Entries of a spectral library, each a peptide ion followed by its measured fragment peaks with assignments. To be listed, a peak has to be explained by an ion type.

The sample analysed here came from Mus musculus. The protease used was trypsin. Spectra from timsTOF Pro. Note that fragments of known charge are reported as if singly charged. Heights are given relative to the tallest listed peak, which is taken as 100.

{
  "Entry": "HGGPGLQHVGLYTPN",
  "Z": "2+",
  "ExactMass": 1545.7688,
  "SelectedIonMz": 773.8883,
  "mass_to_charge": [388.167, 470.736, 476.217, 519.263, 784.381, 883.450, 1053.563, 1188.626, 1216.619, 1299.659, 1317.662],
  "y": [12, 33, 13, 17, 17, 78, 37, 20, 44, 100, 57],
  "label": ["b5-H2O", "b10^2", "y4-H2O", "b6", "b8", "b9", "b11", "a12", "b12", "b13-H2O", "b13"]
}
Chance of being right: 0.99